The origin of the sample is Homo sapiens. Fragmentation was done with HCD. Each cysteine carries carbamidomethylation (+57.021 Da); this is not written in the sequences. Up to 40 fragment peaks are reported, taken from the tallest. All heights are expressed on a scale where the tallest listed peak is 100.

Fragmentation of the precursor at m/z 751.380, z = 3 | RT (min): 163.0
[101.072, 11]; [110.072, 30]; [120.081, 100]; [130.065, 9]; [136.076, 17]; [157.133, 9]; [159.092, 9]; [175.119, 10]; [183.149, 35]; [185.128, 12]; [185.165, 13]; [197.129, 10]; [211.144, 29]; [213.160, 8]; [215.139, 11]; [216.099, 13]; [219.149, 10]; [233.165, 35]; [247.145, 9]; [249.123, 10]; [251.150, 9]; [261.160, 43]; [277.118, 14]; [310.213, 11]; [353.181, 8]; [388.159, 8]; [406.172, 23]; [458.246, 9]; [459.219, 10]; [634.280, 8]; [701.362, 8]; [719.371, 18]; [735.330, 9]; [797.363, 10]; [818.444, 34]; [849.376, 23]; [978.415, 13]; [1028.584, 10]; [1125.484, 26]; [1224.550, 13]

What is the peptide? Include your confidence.
1. IFVGSSQVPIVFENTDLHSY	99%

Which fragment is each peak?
{"101.072": "imm. Q", "110.072": "imm. H", "120.081": "imm. F", "136.076": "imm. Y", "183.149": "internal-PI-CO", "185.165": "internal-IV-CO", "197.129": "internal-VP", "211.144": "internal-PI", "213.160": "internal-IV", "216.099": "internal-SQ", "219.149": "internal-FV-CO", "233.165": "a2", "247.145": "internal-FV", "249.123": "internal-FE-CO", "251.150": "internal-LH", "261.160": "b2", "277.118": "internal-FE", "310.213": "internal-VPI", "388.159": "y3-H2O", "406.172": "y3", "634.280": "y5", "701.362": "b7-H2O", "719.371": "b7", "735.330": "y6", "818.444": "b8", "849.376": "y7", "978.415": "y8", "1028.584": "b10", "1125.484": "y9", "1224.550": "y10"}

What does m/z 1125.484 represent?
Assignment for m/z 1125.484: y9, i.e. the last 9 residues (FENTDLHSY), charge 1+.

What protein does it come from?
Nidogen-1 (NID1, P14543), residues 442 to 461.